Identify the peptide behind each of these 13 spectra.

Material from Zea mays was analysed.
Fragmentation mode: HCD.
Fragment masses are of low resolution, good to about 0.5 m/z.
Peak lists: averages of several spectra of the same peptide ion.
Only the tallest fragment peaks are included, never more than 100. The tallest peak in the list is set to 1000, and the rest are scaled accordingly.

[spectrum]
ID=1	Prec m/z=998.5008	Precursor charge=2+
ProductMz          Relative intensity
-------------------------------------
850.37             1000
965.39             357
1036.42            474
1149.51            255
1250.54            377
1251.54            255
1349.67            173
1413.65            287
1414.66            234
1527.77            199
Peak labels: 850.37: y8+ | 965.39: y9+ +D | 1036.42: y10+ +A | 1149.51: y11+ +L | 1250.54: y12+ +T | 1413.65: y13+ +Y | 1251.54: y12+ iso1 | 1414.66: y13+ iso1
Best match: EGALVLYTLADPSM(ox)AEATK
Match probability: 90%
Modified residues: oxidation on M14
Formula: C87H142N20O31S
Share of listed intensity explained: 90%
Protein's organism: Zea mays

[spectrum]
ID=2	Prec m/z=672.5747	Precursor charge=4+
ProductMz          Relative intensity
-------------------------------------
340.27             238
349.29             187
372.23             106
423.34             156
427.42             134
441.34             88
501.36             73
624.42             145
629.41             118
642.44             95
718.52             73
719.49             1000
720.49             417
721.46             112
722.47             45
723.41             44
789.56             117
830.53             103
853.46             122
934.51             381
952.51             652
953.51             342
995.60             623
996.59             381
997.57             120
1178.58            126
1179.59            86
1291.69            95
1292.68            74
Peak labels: 349.29: y3+ +MAK | 719.49: y7+ | 995.60: y9+ +FE | 372.23: b3+ +AYH | 501.36: b4+ +E | 629.41: b5+ +Q | 853.46: b7+ +HS | 427.42: b7++ | 952.51: b8+ +V | 1178.58: b10+ +PE | 1291.69: b11+ +I | 718.52: b19+++ | 830.53: y8-H2O+ | 934.51: b8-H2O+ | 720.49: y7+ iso1 | 953.51: b8+ iso1 | 996.59: y9+ iso1 | 1179.59: b10+ iso1 | 1292.68: b11+ iso1
Best match: AYHEQHSVPEITNSVFEPSSVMAK
Match probability: 90%
Modified residues: none
Formula: C118H179N31O39S
Share of listed intensity explained: 81%

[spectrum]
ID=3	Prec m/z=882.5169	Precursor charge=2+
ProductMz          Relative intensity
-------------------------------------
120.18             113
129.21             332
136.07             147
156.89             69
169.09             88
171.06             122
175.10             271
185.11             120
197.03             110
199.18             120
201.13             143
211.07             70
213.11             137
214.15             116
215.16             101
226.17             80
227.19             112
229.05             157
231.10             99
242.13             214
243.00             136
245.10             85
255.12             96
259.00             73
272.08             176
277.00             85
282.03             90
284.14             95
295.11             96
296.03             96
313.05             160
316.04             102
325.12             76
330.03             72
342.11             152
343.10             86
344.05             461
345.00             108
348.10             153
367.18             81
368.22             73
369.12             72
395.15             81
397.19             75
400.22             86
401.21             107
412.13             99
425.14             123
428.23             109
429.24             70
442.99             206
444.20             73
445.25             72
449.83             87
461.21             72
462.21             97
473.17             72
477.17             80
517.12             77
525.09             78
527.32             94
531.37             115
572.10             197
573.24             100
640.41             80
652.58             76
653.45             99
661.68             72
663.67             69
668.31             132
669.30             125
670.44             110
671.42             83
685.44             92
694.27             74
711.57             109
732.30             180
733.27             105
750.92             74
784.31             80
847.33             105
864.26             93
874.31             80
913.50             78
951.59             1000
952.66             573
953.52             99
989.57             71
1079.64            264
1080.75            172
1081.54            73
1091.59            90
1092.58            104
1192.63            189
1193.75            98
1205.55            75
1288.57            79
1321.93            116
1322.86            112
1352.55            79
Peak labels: 175.10: y1+ +R | 272.08: y2+ +P | 428.23: y4+ +GV | 527.32: y5+ +V | 640.41: y6+ +L | 951.59: y9+ +PTL | 1079.64: y10+ +K | 1192.63: y11+ +L | 1321.93: y12+ +E | 231.10: b2+ +DD | 344.05: b3+ +I | 442.99: b4+ +V | 572.10: b5+ +E | 685.44: b6+ +L | 156.89: y1-H2O+ | 213.11: b2-H2O+ | 425.14: b4-H2O+ | 316.04: a3+ | 952.66: y9+ iso1 | 1080.75: y10+ iso1 | 1193.75: y11+ iso1 | 1322.86: y12+ iso1
Best match: DDIVELKPTLLVGVPR
Match probability: 99%
Modified residues: none
Formula: C80H138N20O24
Share of listed intensity explained: 38%

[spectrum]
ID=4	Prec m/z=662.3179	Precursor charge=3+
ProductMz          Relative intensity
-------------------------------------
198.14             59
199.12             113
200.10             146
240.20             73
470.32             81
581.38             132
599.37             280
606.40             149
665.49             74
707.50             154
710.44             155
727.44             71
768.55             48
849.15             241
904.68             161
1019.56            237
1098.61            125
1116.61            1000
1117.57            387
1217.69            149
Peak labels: 606.40: y6+ | 707.50: y7+ +T | 1019.56: y10+ +PTN | 1116.61: y11+ +P | 1217.69: y12+ +T | 768.55: b8+ | 1098.61: y11-H2O+ | 849.15: b17++ or y17-H2O++ | 1117.57: y11+ iso1
Best match: AAQSATTHTPPTNTMDAAAK
Match probability: 90%
Modified residues: none
Formula: C81H133N25O31S
Share of listed intensity explained: 65%

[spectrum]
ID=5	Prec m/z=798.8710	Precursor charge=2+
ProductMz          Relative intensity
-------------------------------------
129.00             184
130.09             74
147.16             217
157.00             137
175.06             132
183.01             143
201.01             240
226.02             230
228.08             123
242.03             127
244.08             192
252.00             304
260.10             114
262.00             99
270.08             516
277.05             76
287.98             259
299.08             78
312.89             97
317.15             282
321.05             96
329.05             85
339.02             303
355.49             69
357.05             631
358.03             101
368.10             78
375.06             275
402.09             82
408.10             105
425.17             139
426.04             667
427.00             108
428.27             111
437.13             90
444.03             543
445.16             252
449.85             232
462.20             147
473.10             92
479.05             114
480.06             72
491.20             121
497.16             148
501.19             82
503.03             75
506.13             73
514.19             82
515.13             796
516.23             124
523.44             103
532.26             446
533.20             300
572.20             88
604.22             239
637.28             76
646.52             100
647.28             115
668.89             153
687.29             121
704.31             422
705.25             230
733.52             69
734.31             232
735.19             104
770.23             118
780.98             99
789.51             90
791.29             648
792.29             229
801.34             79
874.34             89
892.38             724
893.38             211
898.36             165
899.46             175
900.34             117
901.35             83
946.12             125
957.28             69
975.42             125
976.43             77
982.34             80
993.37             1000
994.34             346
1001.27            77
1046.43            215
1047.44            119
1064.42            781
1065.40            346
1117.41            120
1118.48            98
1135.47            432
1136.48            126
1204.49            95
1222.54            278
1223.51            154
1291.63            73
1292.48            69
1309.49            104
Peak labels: 147.16: y1+ +K | 317.15: y3+ +GL | 532.26: y5+ +SQ | 647.28: y6+ +D | 704.31: y7+ +G | 791.29: y8+ +S | 892.38: y9+ +T | 993.37: y10+ +T | 497.16: y10++ | 1064.42: y11+ +A | 1135.47: y12+ +A | 1222.54: y13+ +S | 1309.49: y14+ +S | 201.01: b2+ +(ac)-AS | 287.98: b3+ +S | 375.06: b4+ +S | 462.20: b5+ +S | 604.22: b7+ +AA | 129.00: y1-H2O+ | 242.03: y2-H2O+ | 299.08: y3-H2O+ | 514.19: y5-H2O+ | 874.34: y9-H2O+ | 975.42: y10-H2O+ | 1046.43: y11-H2O+ | 1204.49: y13-H2O+ | 1291.63: y14-H2O+ | 733.52: y16-H2O++ | 183.01: b2-H2O+ | 270.08: b3-H2O+ | 357.05: b4-H2O+ | 444.03: b5-H2O+ | 515.13: b6-H2O+ | 260.10: y2+ or a3+ | 687.29: y7-NH3+ or b8-H2O+ | 358.03: b4-H2O+ iso1 | 516.23: b6-H2O+ iso1 | 792.29: y8+ iso1 | 994.34: y10+ iso1 | 1047.44: y11-H2O+ iso1 | 1136.48: y12+ iso1 | 1223.51: y13+ iso1
Best match: (ac)-ASSSSAATTSGDSQGLK
Match probability: 99%
Modified residues: acetylation on the N-terminus
Formula: C62H105N19O30
Share of listed intensity explained: 60%

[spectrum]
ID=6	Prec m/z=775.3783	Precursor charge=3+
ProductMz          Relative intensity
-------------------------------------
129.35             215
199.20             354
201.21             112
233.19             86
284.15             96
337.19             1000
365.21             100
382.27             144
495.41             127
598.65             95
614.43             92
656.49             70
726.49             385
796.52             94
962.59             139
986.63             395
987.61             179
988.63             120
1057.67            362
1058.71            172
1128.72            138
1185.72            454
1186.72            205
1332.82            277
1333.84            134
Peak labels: 726.49: y6+ | 986.63: y8+ +FI | 1057.67: y9+ +A | 1128.72: y10+ +A | 1185.72: y11+ +G | 1332.82: y12+ +F | 598.65: b11++ | 337.19: b3-H2O+ | 656.49: b6-H2O+ | 199.20: a2+ | 987.61: y8+ iso1 | 1058.71: y9+ iso1 | 1186.72: y11+ iso1 | 1333.84: y12+ iso1
Best match: EPQATFSAC(cam)FGAAFIMLHPTK
Match probability: 90%
Modified residues: carbamidomethylation on C9
Formula: C106H158N26O29S2
Share of listed intensity explained: 76%
Protein's organism: Zea mays

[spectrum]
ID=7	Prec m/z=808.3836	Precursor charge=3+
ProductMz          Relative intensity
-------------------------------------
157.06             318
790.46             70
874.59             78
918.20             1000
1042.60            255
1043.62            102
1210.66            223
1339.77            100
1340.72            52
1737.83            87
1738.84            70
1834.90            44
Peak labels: 1042.60: y9+ | 1210.66: y11+ +PA | 1339.77: y12+ +E | 1737.83: y16+ | 1834.90: y17+ +P | 918.20: y17++ | 157.06: a2+ | 1043.62: y9+ iso1 | 1340.72: y12+ iso1 | 1738.84: y16+ iso1
Best match: AIGYSPPPADDEPAPAESERPEK
Match probability: 90%
Modified residues: none
Formula: C105H159N27O39
Share of listed intensity explained: 94%

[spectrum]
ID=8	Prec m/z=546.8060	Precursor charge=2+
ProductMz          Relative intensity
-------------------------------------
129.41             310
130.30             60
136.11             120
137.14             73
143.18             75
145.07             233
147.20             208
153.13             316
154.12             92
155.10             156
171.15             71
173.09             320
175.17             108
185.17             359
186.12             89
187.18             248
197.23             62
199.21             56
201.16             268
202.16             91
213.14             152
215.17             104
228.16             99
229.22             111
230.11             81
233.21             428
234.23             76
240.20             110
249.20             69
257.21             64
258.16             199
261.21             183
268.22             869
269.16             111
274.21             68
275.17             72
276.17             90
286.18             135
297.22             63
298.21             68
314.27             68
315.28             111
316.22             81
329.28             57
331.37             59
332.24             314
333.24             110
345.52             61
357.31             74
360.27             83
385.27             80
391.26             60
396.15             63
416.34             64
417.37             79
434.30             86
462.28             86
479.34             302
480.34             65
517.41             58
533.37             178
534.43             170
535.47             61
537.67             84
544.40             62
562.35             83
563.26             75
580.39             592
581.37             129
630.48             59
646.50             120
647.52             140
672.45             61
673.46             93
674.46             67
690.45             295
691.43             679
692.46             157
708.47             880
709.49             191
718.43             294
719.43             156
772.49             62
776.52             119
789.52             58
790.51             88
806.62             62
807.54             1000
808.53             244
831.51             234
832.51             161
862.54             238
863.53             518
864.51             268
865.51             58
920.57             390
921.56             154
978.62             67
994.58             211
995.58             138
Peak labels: 147.20: y1+ +K | 275.17: y2+ +Q | 332.24: y3+ +G | 479.34: y4+ +F | 580.39: y5+ +T | 708.47: y6+ +Q | 807.54: y7+ +V | 920.57: y8+ +L | 173.09: b2+ +AT | 286.18: b3+ +L | 385.27: b4+ +V | 257.21: y2-H2O+ | 314.27: y3-H2O+ | 315.28: y3-NH3+ | 462.28: y4-NH3+ | 562.35: y5-H2O+ | 690.45: y6-H2O+ | 691.43: y6-NH3+ | 789.52: y7-H2O+ | 155.10: b2-H2O+ | 268.22: b3-H2O+ | 145.07: a2+ | 357.31: a4+ | 258.16: a3+ or y2-NH3+ | 790.51: y7-NH3+ or a8+ | 480.34: y4+ iso1 | 581.37: y5+ iso1 | 692.46: y6-NH3+ iso1 | 709.49: y6+ iso1 | 808.53: y7+ iso1 | 921.56: y8+ iso1
Best match: ATLVQTFGQK
Match probability: 99%
Modified residues: none
Formula: C49H81N13O15
Share of listed intensity explained: 48%

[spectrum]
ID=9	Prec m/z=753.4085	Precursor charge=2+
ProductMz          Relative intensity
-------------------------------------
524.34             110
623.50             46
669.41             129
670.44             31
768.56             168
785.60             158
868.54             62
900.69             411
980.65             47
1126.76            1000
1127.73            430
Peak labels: 785.60: y7+ | 900.69: y8+ +D | 1126.76: y10+ +PE | 768.56: y7-NH3+ | 1127.73: y10+ iso1
Best match: DTYPEDLLTVVLK
Match probability: 90%
Modified residues: none
Formula: C69H112N14O23
Share of listed intensity explained: 84%

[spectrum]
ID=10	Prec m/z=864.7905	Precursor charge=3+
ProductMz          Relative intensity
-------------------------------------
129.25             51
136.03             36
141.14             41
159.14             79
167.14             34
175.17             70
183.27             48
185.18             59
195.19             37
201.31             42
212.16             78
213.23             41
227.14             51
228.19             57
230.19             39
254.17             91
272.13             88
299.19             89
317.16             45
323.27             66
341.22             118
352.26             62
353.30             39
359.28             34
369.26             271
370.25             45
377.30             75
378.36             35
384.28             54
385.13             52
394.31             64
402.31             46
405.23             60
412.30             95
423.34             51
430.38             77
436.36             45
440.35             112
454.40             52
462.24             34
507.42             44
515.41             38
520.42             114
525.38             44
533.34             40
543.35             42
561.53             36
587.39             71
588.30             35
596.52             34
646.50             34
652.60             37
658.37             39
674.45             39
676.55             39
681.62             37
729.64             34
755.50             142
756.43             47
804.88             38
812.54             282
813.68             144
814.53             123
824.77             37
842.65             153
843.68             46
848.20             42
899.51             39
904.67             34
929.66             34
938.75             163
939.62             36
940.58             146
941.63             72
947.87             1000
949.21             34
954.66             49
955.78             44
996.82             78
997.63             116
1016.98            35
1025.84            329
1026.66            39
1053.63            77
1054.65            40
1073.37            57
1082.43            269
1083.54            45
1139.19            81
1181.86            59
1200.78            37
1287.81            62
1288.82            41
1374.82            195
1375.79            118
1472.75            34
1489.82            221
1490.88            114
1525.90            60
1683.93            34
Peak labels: 175.17: y1+ +R | 272.13: y2+ +P | 369.26: y3+ +P | 185.18: y3++ | 440.35: y4+ +A | 587.39: y5+ +F | 658.37: y6+ +A | 755.50: y7+ +P | 812.54: y8+ +G | 940.58: y9+ +Q | 1053.63: y10+ +L | 1374.82: y13+ +SSF | 1489.82: y14+ +N(deam) | 1683.93: y16+ +GH | 842.65: y16++ | 947.87: y18++ +PL | 1025.84: y20++ +GV | 1082.43: y21++ +L | 159.14: b2+ +AS | 230.19: b3+ +A | 317.16: b4+ +S | 430.38: b5+ +L | 543.35: b6+ +L | 254.17: y2-H2O+ | 352.26: y3-NH3+ | 423.34: y4-NH3+ | 1472.75: y14-NH3+ | 141.14: b2-H2O+ | 212.16: b3-H2O+ | 299.19: b4-H2O+ | 412.30: b5-H2O+ | 525.38: b6-H2O+ | 402.31: a5+ | 515.41: a6+ | 370.25: y3+ iso1 | 588.30: y5+ iso1 | 756.43: y7+ iso1 | 813.68: y8+ iso1 | 941.63: y9+ iso1 | 1054.65: y10+ iso1 | 1375.79: y13+ iso1 | 1490.88: y14+ iso1
Best match: ASASLLGVPLGHN(deam)SSFLQGPAFAPPR
Match probability: 90%
Runners-up: ASASLLGVPLGHNSSFLQ(deam)GPAFAPPR (10%)
Modified residues: deamidation on N13
Formula: C118H182N32O34
Share of listed intensity explained: 63%

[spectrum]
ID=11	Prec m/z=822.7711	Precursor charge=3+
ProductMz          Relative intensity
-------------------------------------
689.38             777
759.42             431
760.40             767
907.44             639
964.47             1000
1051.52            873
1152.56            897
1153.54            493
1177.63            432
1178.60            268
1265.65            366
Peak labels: 689.38: y6+ | 760.40: y7+ +A | 907.44: y8+ +F | 964.47: y9+ +G | 1051.52: y10+ +S | 1152.56: y11+ +T | 1265.65: y12+ +I | 1153.54: y11+ iso1
Best match: AAFVASNSGTPVVITSGFASQSIVR
Match probability: 90%
Modified residues: none
Formula: C109H176N30O35
Share of listed intensity explained: 84%

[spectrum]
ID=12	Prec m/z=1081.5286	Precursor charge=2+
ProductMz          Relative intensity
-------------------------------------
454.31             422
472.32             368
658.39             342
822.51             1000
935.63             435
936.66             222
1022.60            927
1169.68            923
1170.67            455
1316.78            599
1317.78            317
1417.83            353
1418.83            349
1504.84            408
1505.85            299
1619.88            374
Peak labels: 822.51: y8+ | 935.63: y9+ +I | 1022.60: y10+ +S | 1169.68: y11+ +F | 1316.78: y12+ +F | 1417.83: y13+ +T | 1504.84: y14+ +S | 1619.88: y15+ +D | 472.32: b5+ | 658.39: b7+ +AD | 454.31: b5-H2O+ | 936.66: y9+ iso1 | 1170.67: y11+ iso1 | 1317.78: y12+ iso1 | 1418.83: y13+ iso1 | 1505.85: y14+ iso1
Best match: AVATEADSTFFSISSSDLVSK
Match probability: 90%
Modified residues: none
Formula: C94H148N22O36
Share of listed intensity explained: 100%

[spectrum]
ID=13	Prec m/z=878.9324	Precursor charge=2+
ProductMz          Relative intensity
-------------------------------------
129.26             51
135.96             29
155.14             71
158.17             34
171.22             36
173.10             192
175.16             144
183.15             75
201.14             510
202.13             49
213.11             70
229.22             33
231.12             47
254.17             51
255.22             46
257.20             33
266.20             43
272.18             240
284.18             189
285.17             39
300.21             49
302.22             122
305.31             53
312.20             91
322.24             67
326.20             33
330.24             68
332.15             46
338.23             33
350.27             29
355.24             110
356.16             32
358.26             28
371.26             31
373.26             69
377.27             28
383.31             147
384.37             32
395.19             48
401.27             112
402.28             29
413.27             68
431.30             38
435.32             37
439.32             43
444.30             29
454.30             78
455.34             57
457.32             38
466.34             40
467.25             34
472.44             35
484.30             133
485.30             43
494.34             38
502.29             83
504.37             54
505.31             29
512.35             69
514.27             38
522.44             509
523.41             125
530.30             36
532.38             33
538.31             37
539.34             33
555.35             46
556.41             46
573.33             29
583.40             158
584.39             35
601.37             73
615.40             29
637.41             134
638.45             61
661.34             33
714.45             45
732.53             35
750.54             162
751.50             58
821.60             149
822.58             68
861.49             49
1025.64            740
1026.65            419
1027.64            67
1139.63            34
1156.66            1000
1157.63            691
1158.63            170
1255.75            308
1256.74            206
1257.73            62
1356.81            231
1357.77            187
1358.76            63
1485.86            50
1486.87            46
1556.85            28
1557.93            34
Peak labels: 175.16: y1+ +R | 322.24: y2+ +F | 435.32: y3+ +L | 522.44: y4+ +S | 637.41: y5+ +D | 750.54: y6+ +L | 821.60: y7+ +A | 1025.64: y9+ +FG | 1156.66: y10+ +M | 1255.75: y11+ +V | 1356.81: y12+ +T | 1485.86: y13+ +E | 1556.85: y14+ +A | 201.14: b2+ +AE | 272.18: b3+ +A | 401.27: b4+ +E | 502.29: b5+ +T | 601.37: b6+ +V | 158.17: y1-NH3+ | 305.31: y2-NH3+ | 1139.63: y10-NH3+ | 183.15: b2-H2O+ | 254.17: b3-H2O+ | 383.31: b4-H2O+ | 484.30: b5-H2O+ | 583.40: b6-H2O+ | 714.45: b7-H2O+ | 173.10: a2+ | 373.26: a4+ | 573.33: a6+ | 384.37: b4-H2O+ iso1 | 402.28: b4+ iso1 | 523.41: y4+ iso1 | 638.45: y5+ iso1 | 751.50: y6+ iso1 | 822.58: y7+ iso1 | 1026.65: y9+ iso1 | 1157.63: y10+ iso1 | 1256.74: y11+ iso1 | 1357.77: y12+ iso1 | 1486.87: y13+ iso1 | 1557.93: y14+ iso1
Best match: AEAETVMFGALDSLFR
Match probability: 99%
Modified residues: none
Formula: C78H121N19O25S
Share of listed intensity explained: 72%